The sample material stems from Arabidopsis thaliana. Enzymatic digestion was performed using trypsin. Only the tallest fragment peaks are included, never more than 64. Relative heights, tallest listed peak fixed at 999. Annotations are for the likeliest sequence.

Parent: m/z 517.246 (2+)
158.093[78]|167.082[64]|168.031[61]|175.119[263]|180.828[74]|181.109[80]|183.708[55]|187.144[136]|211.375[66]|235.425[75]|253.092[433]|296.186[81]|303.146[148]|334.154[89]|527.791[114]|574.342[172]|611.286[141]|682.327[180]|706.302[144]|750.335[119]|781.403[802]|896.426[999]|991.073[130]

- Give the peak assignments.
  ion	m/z
y1 +R	175.119
y5	611.286
y7 +GI	781.403
y8 +D	896.426
b2 +HD	253.092
y1-NH3	158.093

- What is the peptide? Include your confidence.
  HDGIHDSPR (0.98)

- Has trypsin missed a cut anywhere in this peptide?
  No missed cleavages.

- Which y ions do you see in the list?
  y1, y5, y7 and y8.